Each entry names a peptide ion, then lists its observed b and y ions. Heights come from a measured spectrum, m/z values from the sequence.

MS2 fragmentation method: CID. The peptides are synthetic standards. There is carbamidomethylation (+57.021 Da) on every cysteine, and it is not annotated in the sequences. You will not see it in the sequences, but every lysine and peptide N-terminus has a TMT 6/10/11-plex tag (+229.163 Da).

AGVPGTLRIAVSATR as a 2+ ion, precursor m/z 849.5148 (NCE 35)
276.167 : 2 (y2)
301.207 : 19 (b1)
358.229 : 67 (b2)
359.216 : 4 (y7++)
434.236 : 6 (y4)
457.297 : 100 (b3)
491.306 : 6 (b8++)
493.809 : 4 (y9++)
533.304 : 6 (y5)
544.333 : 2 (y10++)
547.848 : 4 (b9++)
572.844 : 2 (y11++)
583.366 : 4 (b10++)
604.341 : 12 (y6)
611.371 : 4 (b5)
621.370 : 42 (y12++)
632.901 : 15 (b11++)
670.904 : 8 (y13++)
676.417 : 15 (b12++)
699.415 : 10 (y14++)
711.935 : 23 (b13++)
717.425 : 15 (y7)
762.459 : 40 (b14++)
825.503 : 12 (b7)
873.526 : 4 (y8)
981.604 : 12 (b8)
1094.688 : 6 (b9)
1144.680 : 2 (y11)
1165.725 : 4 (b10)
1241.732 : 31 (y12)
1264.794 : 8 (b11)
1351.826 : 8 (b12)
1397.822 : 8 (y14)
1422.863 : 4 (b13)
1523.911 : 46 (b14)

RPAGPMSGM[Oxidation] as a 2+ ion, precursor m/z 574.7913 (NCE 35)
166.053 : 6 (y1)
223.075 : 6 (y2)
306.195 : 4 (b4++)
310.107 : 8 (y3)
354.721 : 8 (b5++)
386.271 : 40 (b1)
420.242 : 11 (b6++)
441.147 : 8 (y4)
463.758 : 30 (b7++)
483.324 : 25 (b2)
492.268 : 100 (b8++)
538.200 : 15 (y5)
554.361 : 17 (b3)
595.221 : 15 (y6)
611.383 : 8 (b4)
666.259 : 2 (y7)
763.311 : 32 (y8)
839.476 : 11 (b6)
926.508 : 8 (b7)
983.529 : 19 (b8)

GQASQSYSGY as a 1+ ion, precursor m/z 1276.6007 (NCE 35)
415.250 : 20 (b2)
486.287 : 21 (b3)
573.319 : 24 (b4)
701.378 : 62 (b5)
788.410 : 69 (b6)
791.321 : 1 (y7)
862.358 : 1 (y8)
951.473 : 89 (b7)
990.416 : 3 (y9)
1038.505 : 100 (b8)
1095.527 : 63 (b9)

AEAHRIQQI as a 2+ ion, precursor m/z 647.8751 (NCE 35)
260.160 : 3 (y2)
301.207 : 13 (b1)
319.677 : 3 (b4++)
388.219 : 3 (y3)
397.735 : 18 (y6++)
430.250 : 41 (b2)
433.254 : 3 (y7++)
454.269 : 8 (b6++)
497.775 : 3 (y8++)
501.303 : 25 (y4)
518.298 : 43 (b7++)
582.328 : 100 (b8++)
638.346 : 61 (b4)
657.404 : 11 (y5)
794.463 : 30 (y6)
865.500 : 45 (y7)
907.531 : 7 (b6)
994.543 : 21 (y8)
1035.590 : 6 (b7)

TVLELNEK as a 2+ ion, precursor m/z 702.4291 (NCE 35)
331.218 : 41 (b1)
376.276 : 48 (y1)
430.286 : 56 (b2)
431.248 : 9 (y5++)
487.790 : 6 (y6++)
505.318 : 22 (y2)
537.324 : 1 (y7++)
543.370 : 51 (b3)
619.361 : 64 (y3)
672.413 : 100 (b4)
732.445 : 85 (y4)
785.497 : 42 (b5)
861.488 : 64 (y5)
899.540 : 22 (b6)
974.572 : 81 (y6)
1028.583 : 41 (b7)
1073.640 : 46 (y7)

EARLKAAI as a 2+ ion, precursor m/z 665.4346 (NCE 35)
359.213 : 5 (b1)
430.250 : 14 (b2)
450.813 : 1 (y6++)
486.332 : 100 (y7++)
528.850 : 10 (b5++)
564.369 : 13 (b6++)
586.351 : 25 (b3)
599.887 : 51 (b7++)
631.434 : 6 (y4)
699.435 : 2 (b4)
744.518 : 9 (y5)
900.619 : 1 (y6)
971.656 : 8 (y7)

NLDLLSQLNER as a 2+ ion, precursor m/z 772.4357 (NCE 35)
304.162 : 1 (y2)
344.213 : 17 (b1)
418.204 : 2 (y3)
430.235 : 1 (y7++)
457.297 : 11 (b2)
531.289 : 5 (y4)
572.324 : 100 (b3)
659.347 : 5 (y5)
685.408 : 30 (b4)
746.379 : 19 (y6)
798.492 : 27 (b5)
859.463 : 16 (y7)
885.524 : 9 (b6)
972.547 : 93 (y8)
1013.583 : 12 (b7)
1087.574 : 22 (y9)
1126.667 : 9 (b8)
1200.658 : 13 (y10)
1240.710 : 5 (b9)
1369.752 : 13 (b10)

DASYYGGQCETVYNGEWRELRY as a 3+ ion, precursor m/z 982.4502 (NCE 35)
345.197 : 26 (b1)
416.234 : 10 (b2)
451.266 : 26 (y3)
461.748 : 32 (y6++)
503.266 : 19 (b3)
554.780 : 10 (y8++)
580.309 : 6 (y4)
611.802 : 6 (y9++)
666.330 : 32 (b4)
693.333 : 6 (y10++)
742.868 : 16 (y11++)
793.392 : 52 (y12++)
829.393 : 52 (b5)
857.913 : 13 (y13++)
886.414 : 48 (b6)
922.489 : 100 (y6)
937.928 : 16 (y14++)
943.436 : 26 (b7)
1001.957 : 3 (y15++)
1030.468 : 13 (y16++)
1051.532 : 3 (y7)
1058.979 : 32 (y17++)
1071.495 : 45 (b8)
1108.553 : 6 (y8)
1140.511 : 39 (y18++)
1183.521 : 26 (b18++)
1222.596 : 29 (y9)
1231.525 : 10 (b9)
1248.042 : 74 (b19++)
1265.558 : 35 (y20++)
1301.077 : 100 (y21++)
1304.584 : 19 (b20++)
1360.568 : 26 (b10)
1385.660 : 16 (y10)
1461.615 : 6 (b11)
1560.684 : 10 (b12)
1723.747 : 3 (b13)

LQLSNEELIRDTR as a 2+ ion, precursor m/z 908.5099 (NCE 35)
276.167 : 28 (y2)
343.254 : 3 (b1)
391.194 : 2 (y3)
471.313 : 5 (b2)
584.397 : 3 (b3)
616.815 : 2 (y10++)
660.379 : 1 (y5)
671.429 : 2 (b4)
673.357 : 2 (y11++)
713.417 : 3 (b10++)
737.386 : 2 (y12++)
770.930 : 10 (b11++)
773.463 : 6 (y6)
785.472 : 7 (b5)
821.454 : 11 (b12++)
914.514 : 4 (b6)
1031.548 : 1 (y8)
1043.557 : 10 (b7)
1145.591 : 1 (y9)
1156.641 : 2 (b8)
1232.623 : 1 (y10)
1269.725 : 3 (b9)
1345.707 : 1 (y11)
1425.826 : 7 (b10)
1540.853 : 100 (b11)
1641.901 : 5 (b12)

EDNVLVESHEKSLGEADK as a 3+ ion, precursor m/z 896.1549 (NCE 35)
359.213 : 14 (b1)
376.276 : 100 (y1)
474.240 : 54 (b2)
491.303 : 18 (y2)
562.340 : 14 (y3)
588.283 : 18 (b3)
626.822 : 7 (b9++)
653.393 : 57 (y8++)
687.351 : 18 (b4)
691.382 : 18 (y4)
717.914 : 18 (y9++)
748.404 : 46 (y5)
786.443 : 18 (y10++)
800.435 : 50 (b5)
829.959 : 75 (y11++)
861.488 : 96 (y6)
869.972 : 71 (b11++)
899.504 : 25 (b6)
913.488 : 14 (b12++)
944.015 : 32 (y13++)
948.520 : 25 (y7)
970.030 : 36 (b13++)
998.541 : 14 (b14++)
1000.557 : 18 (y14++)
1028.546 : 36 (b7)
1050.091 : 29 (y15++)
1063.062 : 71 (b15++)
1098.581 : 32 (b16++)
1107.113 : 79 (y16++)
1115.578 : 7 (b8)
1156.094 : 100 (b17++)
1164.626 : 25 (y17++)
1252.637 : 7 (b9)
1305.778 : 7 (y8)
1381.680 : 14 (b10)

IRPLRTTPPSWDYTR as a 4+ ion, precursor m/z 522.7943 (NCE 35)
175.119 : 4 (y1)
250.181 : 7 (b2++)
276.167 : 2 (y2)
289.203 : 2 (b5+++)
322.885 : 3 (b6+++)
343.254 : 2 (b1)
356.568 : 5 (b7+++)
370.672 : 1 (y5++)
388.919 : 2 (b8+++)
414.188 : 1 (y6++)
421.270 : 15 (b9+++)
433.300 : 2 (b5++)
439.230 : 25 (y3)
450.280 : 13 (b10+++)
460.562 : 2 (y11+++)
462.714 : 1 (y7++)
483.824 : 2 (b6++)
498.256 : 7 (y12+++)
499.355 : 3 (b2)
511.241 : 11 (y8++)
512.307 : 100 (b11+++)
530.607 : 2 (y13+++)
534.348 : 2 (b7++)
550.649 : 73 (b12+++)
554.257 : 18 (y4)
561.764 : 2 (y9++)
582.874 : 2 (b8++)
596.408 : 2 (b3)
605.003 : 8 (b13+++)
612.288 : 1 (y10++)
631.401 : 2 (b9++)
638.686 : 9 (b14+++)
674.917 : 11 (b10++)
690.339 : 1 (y11++)
740.336 : 8 (y5)
767.956 : 2 (b11++)
795.407 : 9 (y13++)
825.470 : 7 (b12++)
827.368 : 6 (y6)
907.002 : 1 (b13++)
924.421 : 2 (y7)
1021.474 : 3 (y8)

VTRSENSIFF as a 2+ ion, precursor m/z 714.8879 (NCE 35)
313.155 : 15 (y2)
329.239 : 4 (b1)
401.735 : 11 (b5++)
430.286 : 1 (b2)
458.756 : 6 (b6++)
502.272 : 48 (b7++)
550.772 : 2 (y9++)
558.814 : 90 (b8++)
586.387 : 3 (b3)
632.348 : 100 (b9++)
673.419 : 1 (b4)
802.462 : 5 (b5)
916.505 : 3 (b6)
999.489 : 2 (y8)
1003.537 : 10 (b7)
1100.537 : 12 (y9)
1116.621 : 36 (b8)
1263.689 : 3 (b9)

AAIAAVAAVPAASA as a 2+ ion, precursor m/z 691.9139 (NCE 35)
248.124 : 6 (y3)
301.207 : 25 (b1)
372.244 : 6 (b2)
416.214 : 62 (y5)
485.328 : 9 (b3)
515.282 : 22 (y6)
556.366 : 12 (b4)
586.320 : 19 (y7)
627.403 : 44 (b5)
657.357 : 19 (y8)
726.471 : 16 (b6)
797.508 : 12 (b7)
827.462 : 3 (y10)
868.545 : 25 (b8)
898.499 : 3 (y11)
967.614 : 100 (b9)
1011.583 : 3 (y12)
1082.620 : 6 (y13)
1135.704 : 6 (b11)

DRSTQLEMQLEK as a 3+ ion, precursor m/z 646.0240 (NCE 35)
251.153 : 2 (b2++)
294.669 : 1 (b3++)
345.197 : 9 (b1)
376.276 : 36 (y1)
409.222 : 8 (b5++)
439.254 : 2 (y5++)
465.764 : 18 (b6++)
501.298 : 2 (b2)
505.318 : 64 (y2)
530.285 : 100 (b7++)
560.318 : 2 (y7++)
588.330 : 3 (b3)
595.805 : 47 (b8++)
618.402 : 64 (y3)
624.347 : 22 (y8++)
659.835 : 89 (b9++)
689.378 : 2 (b4)
716.377 : 36 (b10++)
718.387 : 1 (y10++)
746.461 : 24 (y4)
780.898 : 34 (b11++)
796.437 : 16 (y11++)
817.437 : 5 (b5)
877.501 : 27 (y5)
930.521 : 6 (b6)
1006.544 : 6 (y6)
1059.563 : 14 (b7)
1119.628 : 2 (y7)
1190.604 : 7 (b8)
1318.662 : 3 (b9)
1431.746 : 1 (b10)